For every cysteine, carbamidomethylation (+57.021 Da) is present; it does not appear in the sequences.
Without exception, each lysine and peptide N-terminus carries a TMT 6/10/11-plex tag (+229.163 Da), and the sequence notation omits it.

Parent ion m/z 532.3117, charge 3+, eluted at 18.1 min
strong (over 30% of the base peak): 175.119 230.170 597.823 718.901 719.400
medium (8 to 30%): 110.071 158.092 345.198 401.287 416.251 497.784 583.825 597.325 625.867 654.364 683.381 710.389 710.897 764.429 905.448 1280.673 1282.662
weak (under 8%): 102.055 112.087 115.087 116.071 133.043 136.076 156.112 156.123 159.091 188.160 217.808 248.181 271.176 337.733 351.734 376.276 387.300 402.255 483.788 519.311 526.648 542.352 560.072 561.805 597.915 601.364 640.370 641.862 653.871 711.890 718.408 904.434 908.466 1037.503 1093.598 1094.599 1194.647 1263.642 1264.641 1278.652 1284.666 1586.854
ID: DKEYAEIIR
Confidence in the match: confident, 99%
Runners-up: n/a
PTMs: only the fixed ones
Theoretical neutral mass: 1593.9132 Da
Precursor mass error: +0.0 ppm
Share of listed intensity explained: 50%
Bond coverage: 7 of 8
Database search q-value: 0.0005
Residues whose order the peaks leave open: A5-E6
Ions assigned: imm E 102.06; imm R-NH3 112.09; imm Y 136.08; y1-NH3+ 158.09; y1+ 175.12; cleaved tag 230.17; y2-NH3+ 271.18; b1+ 345.20; b2++ 351.73; y3+ 401.29; b3++ 416.25; b4++ 497.78; b6++ 597.82; y5+ 601.36; y8++ 625.87; b7++ 654.36; b8++ 710.90; y6+ 764.43; b6+ 1194.65

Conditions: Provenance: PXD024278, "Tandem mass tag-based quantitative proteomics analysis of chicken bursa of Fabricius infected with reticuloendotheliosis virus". The sample material stems from Gallus gallus. Experimental condition: strain: specific-pathogen-free chicken; material: bursa of Fabricius; fraction: 8. The peptides result from digestion with trypsin. These are HCD spectra acquired on Q Exactive Plus.